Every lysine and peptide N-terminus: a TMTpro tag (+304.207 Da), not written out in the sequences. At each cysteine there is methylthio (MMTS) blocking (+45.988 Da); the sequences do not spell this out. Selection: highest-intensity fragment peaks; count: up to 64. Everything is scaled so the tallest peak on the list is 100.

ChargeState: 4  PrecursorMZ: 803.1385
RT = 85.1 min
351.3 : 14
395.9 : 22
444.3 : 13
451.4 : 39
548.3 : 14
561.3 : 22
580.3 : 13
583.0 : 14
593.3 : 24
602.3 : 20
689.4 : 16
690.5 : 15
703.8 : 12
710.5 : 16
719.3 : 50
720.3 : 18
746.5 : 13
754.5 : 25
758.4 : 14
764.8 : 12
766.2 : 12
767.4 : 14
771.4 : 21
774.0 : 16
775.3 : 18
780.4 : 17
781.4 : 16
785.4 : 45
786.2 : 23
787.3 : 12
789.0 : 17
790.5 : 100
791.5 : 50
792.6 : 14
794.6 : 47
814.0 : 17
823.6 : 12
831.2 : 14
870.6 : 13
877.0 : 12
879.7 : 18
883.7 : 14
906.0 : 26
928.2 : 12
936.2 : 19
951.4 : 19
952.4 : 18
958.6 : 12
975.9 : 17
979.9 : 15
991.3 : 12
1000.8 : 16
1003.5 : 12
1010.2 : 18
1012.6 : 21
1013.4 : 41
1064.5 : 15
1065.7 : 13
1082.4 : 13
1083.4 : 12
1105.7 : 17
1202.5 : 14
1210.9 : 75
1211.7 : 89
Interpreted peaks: 561.3 y5, 689.4 y6 +Q, 951.4 y8 +M(ox)D, 1082.4 y9 +M, 1013.4 y17++, 1105.7 y19++ +NA, 1210.9 y21++ +PL, 790.5 b5, 879.7 b14++, 936.2 b15++ +L, 1064.5 b17++ +EQ, 602.3 b3-H2O, 870.6 b14-H2O++, 1000.8 b16++ or b7, 791.5 b5 isotope
Potential peptides:
- DISVAPLNADDQTLLEQMM(ox)DQDDGVR - 80%
- DISVAPLNADDQTLLEQM(ox)MDQDDGVR - 10%
Positional isomers that this scan does not fully resolve.
Protein's organism: Homo sapiens
Precursor neutral mass: 3208.525 Da

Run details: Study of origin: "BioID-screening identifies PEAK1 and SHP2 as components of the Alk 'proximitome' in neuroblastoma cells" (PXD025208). The sample comes from Homo sapiens. Sample conditions: strain: neuroblastoma cell line expressing inducible ALK-BirA*; material: cells; extract: streptavidin pull-down of biotinylated proteins. The protease here was trypsin. Acquired on Orbitrap Fusion Lumos with CID. Expect fragment mass errors of up to 0.5 m/z.